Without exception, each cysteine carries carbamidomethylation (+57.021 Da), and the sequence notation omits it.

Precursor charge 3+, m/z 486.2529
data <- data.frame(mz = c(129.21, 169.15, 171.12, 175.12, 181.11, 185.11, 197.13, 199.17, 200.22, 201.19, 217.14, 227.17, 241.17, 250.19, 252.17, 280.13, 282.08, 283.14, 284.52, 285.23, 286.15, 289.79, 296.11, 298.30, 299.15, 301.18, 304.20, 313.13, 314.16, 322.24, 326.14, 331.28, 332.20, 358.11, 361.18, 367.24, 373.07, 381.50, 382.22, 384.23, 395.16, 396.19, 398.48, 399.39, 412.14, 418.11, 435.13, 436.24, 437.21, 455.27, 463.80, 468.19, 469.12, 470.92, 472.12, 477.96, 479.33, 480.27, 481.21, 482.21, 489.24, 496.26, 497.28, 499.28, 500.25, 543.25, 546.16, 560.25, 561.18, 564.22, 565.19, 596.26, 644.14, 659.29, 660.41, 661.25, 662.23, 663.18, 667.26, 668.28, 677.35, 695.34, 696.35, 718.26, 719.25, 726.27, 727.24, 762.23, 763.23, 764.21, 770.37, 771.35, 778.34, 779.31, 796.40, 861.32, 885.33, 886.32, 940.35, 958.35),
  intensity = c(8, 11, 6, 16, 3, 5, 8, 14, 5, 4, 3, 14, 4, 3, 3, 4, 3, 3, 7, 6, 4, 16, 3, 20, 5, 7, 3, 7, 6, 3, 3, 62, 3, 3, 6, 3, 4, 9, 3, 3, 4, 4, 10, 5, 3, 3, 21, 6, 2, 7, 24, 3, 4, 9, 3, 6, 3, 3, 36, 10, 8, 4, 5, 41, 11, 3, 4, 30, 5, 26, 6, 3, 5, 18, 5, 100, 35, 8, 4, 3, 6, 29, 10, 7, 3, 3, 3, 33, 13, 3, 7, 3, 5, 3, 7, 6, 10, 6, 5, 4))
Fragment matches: y1 +R 175.12; y2 +E 304.20; y3 +M 435.13; y4 +E 564.22; y5 +P 661.25; y5++ 331.28; y6 +T 762.23; y6++ 381.50; y7 +V 861.32; y8 +P 958.35; b3 +KAT 301.18; b5 +PT 499.28; b6 +P 596.26; b7 +V 695.34; b8 +T 796.40; y4-H2O 546.16; y8-H2O++ 470.92; b5-H2O 481.21; b6-H2O++ 289.79; y3 13C 436.24; b5 13C 500.25; y4 13C 565.19; y5 13C 662.23; b7 13C 696.35; y6 13C 763.23
Candidate sequences: {"KATPTPVTPEMER": "very high, 99%"}
Chemical formula: C62H105N17O21S
Calculated monoisotopic mass: 1455.7392 Da
Precursor mass error: -1.6 ppm
Explained intensity: 53%
Cleavages seen: 9 of 12
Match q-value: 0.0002
Protein: Nebulin (NEB, P20929)
Precursor neutral mass: 1455.737 Da
Order not shown by the fragments: K1-T3, P4-T5

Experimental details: In terms of species, the sample is from Homo sapiens. Sample conditions: material: skeletal muscle biopsy; clinical group: healthy (no neuromuscular disorder); extract: whole tissue protein lysate, tryptic digest. Digestion protease: trypsin. Mass spectrometer: Orbitrap Fusion Lumos. Fragmentation method: HCD. Fragment m/z values are accurate only to about 0.5.